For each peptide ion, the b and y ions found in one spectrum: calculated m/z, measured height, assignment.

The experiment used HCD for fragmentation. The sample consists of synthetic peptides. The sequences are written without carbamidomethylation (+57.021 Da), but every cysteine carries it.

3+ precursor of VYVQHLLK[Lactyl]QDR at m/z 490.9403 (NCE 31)
175.119[5] <y1>, 263.139[5] <b2>
290.146[2] <y2>, 309.664[1] <y4^2+>
362.207[1] <b3>, 370.708[1] <b6^2+>
418.204[3] <y3>, 422.748[1] <y6^2+>
427.250[1] <b7^2+>, 491.277[100] <y7^2+>
555.307[1] <y8^2+>, 604.841[6] <y9^2+>
618.321[4] <y4>, 627.325[1] <b5>
686.373[6] <y10^2+>, 731.405[5] <y5>
740.409[1] <b6>, 844.489[4] <y6>
981.548[4] <y7>, 1109.606[1] <y8>

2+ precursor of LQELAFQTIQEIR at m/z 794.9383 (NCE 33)
175.119[27] <y1>, 242.150[70] <b2>
288.203[19] <y2>, 371.193[71] <b3>
417.246[9] <y3>, 444.251[2] <y7^2+>
484.277[6] <b4>, 545.304[18] <y4>
555.314[4] <b5>, 658.388[15] <y5>
759.436[38] <y6>, 887.495[51] <y7>
1034.563[100] <y8>, 1105.600[100] <y9>
1172.631[2] <b10>, 1218.684[53] <y10>
1347.727[83] <y11>

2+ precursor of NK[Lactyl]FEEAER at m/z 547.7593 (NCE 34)
175.119[14] <y1>, 296.142[1] <b4^2+>
304.162[4] <y2>, 315.166[33] <b2>
375.199[12] <y3>, 462.235[5] <b3>
490.738[4] <y7^2+>, 504.241[16] <y4>
591.277[1] <b4>, 633.284[37] <y5>
720.320[1] <b5>, 780.352[100] <y6>
920.400[1] <b7>, 980.468[4] <y7>

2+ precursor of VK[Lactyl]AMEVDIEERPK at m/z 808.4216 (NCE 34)
147.113[25] <y1>, 244.166[19] <y2>
300.192[100] <b2>, 371.229[77] <b3>
400.267[16] <y3>, 529.309[24] <y4>
771.436[34] <y6>, 886.463[23] <y7>
985.531[28] <y8>, 1114.574[31] <y9>
1245.614[32] <y10>, 1316.651[43] <y11>

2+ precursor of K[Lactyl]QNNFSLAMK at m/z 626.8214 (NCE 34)
147.113[100] <y1>, 278.153[48] <y2>
329.182[67] <b2>, 349.190[42] <y3>
352.672[3] <b5^2+>, 396.188[3] <b6^2+>
443.225[7] <b3>, 462.274[17] <y4>
549.307[30] <y5>, 557.268[4] <b4>
696.375[15] <y6>, 704.336[6] <b5>
810.418[18] <y7>, 924.461[87] <y8>
1052.519[23] <y9>

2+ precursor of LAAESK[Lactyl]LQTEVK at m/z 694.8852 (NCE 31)
147.113[100] <y1>, 185.128[59] <b2>
246.181[11] <y2>, 256.166[9] <b3>
375.224[26] <y3>, 385.208[7] <b4>
457.253[9] <b8^2+>, 472.240[4] <b5>
476.271[16] <y4>, 604.330[16] <y5>
672.356[5] <b6>, 717.414[12] <y6>
917.530[15] <y7>, 1004.562[20] <y8>
1014.547[5] <b9>, 1133.605[13] <y9>
1204.642[13] <y10>, 1275.679[4] <y11>

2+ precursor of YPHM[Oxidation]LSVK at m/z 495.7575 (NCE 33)
147.113[66] <y1>, 246.181[13] <y2>
261.123[22] <b2>, 333.213[10] <y3>
365.699[95] <y6^2+>, 373.171[2] <b6^2+>
398.182[15] <b3>, 414.226[100] <y7^2+>
446.297[15] <y4>, 545.218[3] <b4>
593.333[29] <y5>, 658.302[3] <b5>
730.392[46] <y6>, 745.334[3] <b6>
827.444[15] <y7>

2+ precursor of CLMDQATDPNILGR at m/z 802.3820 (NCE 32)
175.119[42] <y1>, 232.140[23] <y2>
274.122[61] <b2>, 345.224[24] <y3>
405.162[26] <b3>, 458.309[1] <y4>
520.189[6] <b4>, 572.352[1] <y5>
600.304[4] <y11^2+>, 648.248[5] <b5>
665.825[5] <y12^2+>, 669.404[100] <y6>
719.285[6] <b6>, 885.479[49] <y8>
956.516[30] <y9>, 1084.575[15] <y10>
1199.601[16] <y11>, 1330.642[20] <y12>

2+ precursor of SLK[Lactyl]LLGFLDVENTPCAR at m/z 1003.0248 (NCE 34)
175.119[34] <y1>, 201.123[39] <b2>
246.156[4] <y2>, 401.239[100] <b3>
406.187[5] <y3>, 514.324[19] <b4>
587.780[4] <y10^2+>, 627.408[4] <b5>
1061.468[27] <y9>, 1378.642[25] <y12>
1502.810[6] <b13>

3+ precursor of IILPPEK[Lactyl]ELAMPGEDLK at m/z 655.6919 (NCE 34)
147.113[10] <y1>, 227.175[52] <b2>
260.197[17] <y2>, 329.674[13] <y6^2+>
340.259[9] <b3>, 375.224[7] <y3>
437.312[2] <b4>, 496.787[1] <b8^2+>
504.266[5] <y4>, 561.288[9] <y5>
658.341[100] <y6>, 663.408[2] <b6>
764.882[3] <y13^2+>, 789.381[22] <y7>
813.408[26] <y14^2+>, 860.418[22] <y8>
863.524[3] <b7>, 973.502[8] <y9>
992.566[16] <b8>, 1102.545[6] <y10>
1105.650[3] <b9>, 1176.688[6] <b10>
1302.661[1] <y11>, 1528.756[3] <y13>

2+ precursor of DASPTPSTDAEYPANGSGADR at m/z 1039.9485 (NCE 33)
175.119[37] <y1>, 187.071[11] <b2>
274.103[9] <b3>, 418.204[7] <y4>
472.204[14] <b5>, 562.258[12] <y6>
676.301[8] <y7>, 804.350[26] <y16^2+>
844.391[100] <y9>, 1007.454[43] <y10>
1136.497[15] <y11>, 1207.534[28] <y12>
1322.561[15] <y13>, 1423.608[11] <y14>
1510.641[11] <y15>, 1607.693[44] <y16>
1708.741[8] <y17>

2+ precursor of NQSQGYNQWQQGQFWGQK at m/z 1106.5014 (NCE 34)
147.113[24] <y1>, 243.109[97] <b2>
275.171[11] <y2>, 330.141[17] <b3>
332.193[100] <y3>, 458.199[4] <b4>
515.221[8] <b5>, 518.272[80] <y4>
665.341[68] <y5>, 678.284[10] <b6>
792.327[3] <b7>, 793.399[9] <y6>
850.421[79] <y7>, 920.386[6] <b8>
978.479[34] <y8>, 1106.538[27] <y9>
1292.617[38] <y10>, 1420.676[9] <y11>
1534.719[16] <y12>, 1697.782[3] <y13>
1754.803[12] <y14>